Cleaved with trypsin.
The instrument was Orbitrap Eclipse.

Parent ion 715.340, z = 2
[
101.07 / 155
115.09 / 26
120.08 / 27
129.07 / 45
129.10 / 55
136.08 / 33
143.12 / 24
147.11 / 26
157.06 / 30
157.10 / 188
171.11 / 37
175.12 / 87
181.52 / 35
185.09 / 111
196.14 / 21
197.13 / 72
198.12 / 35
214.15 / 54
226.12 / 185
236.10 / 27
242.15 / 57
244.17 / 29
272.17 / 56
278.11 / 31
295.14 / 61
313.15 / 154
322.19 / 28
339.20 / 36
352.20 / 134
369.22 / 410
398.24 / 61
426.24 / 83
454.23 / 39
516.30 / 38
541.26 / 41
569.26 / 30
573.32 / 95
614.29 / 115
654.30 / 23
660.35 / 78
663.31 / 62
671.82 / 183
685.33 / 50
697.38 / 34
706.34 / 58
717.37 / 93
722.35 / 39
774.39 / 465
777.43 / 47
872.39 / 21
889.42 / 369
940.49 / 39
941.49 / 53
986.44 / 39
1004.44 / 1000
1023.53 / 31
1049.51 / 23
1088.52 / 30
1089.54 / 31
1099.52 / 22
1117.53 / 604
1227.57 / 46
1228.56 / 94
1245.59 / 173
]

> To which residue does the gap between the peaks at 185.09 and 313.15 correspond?
The observed gap, 128.06, agrees with the residue mass of glutamine (Q), 128.06.

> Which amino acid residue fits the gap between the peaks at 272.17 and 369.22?
The difference is 97.05, which corresponds to proline (P), residue mass 97.05.

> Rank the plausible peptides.
SPQIDDGGSGFPPR, probability 0.99

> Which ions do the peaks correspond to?
1004.44 y10 | 1117.53 y11 | 774.39 y8 | 369.22 y3 | 889.42 y9 | 157.10 a2 | 226.12 internal PQ | 671.82 y13^2+ | 1245.59 y12 | 101.07 immonium Q | 313.15 b3 | 352.20 y3-17 | 614.29 y12-18^2+ | 185.09 b2 | 573.32 y5 | 1228.56 y12-17 | 717.37 y7 | 175.12 y1 | 426.24 b4 | 660.35 y6 | 663.31 y13-17^2+ | 398.24 a4 | 295.14 b3-18 | 706.34 precursor-18^2+ | 242.15 internal QI | 272.17 y2 | 214.15 internal QI-28 | 1227.57 y12-18 | 541.26 b5 | 986.44 y10-18 | 454.23 internal PQID | 516.30 y4 | 339.20 internal PQI | 198.12 internal PQ-28 | 569.26 internal PQIDD | 120.08 immonium F | 1099.52 y11-18 | 872.39 y9-17

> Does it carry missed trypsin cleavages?
No missed cleavages.

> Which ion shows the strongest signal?
At m/z 1004.44: y10, corresponding to the last 10 residues (DDGGSGFPPR), charge 1+.

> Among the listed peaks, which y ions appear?
y1, y2, y3, y4, y5, y6, y7, y8, y9, y10, y11, y12 and y13.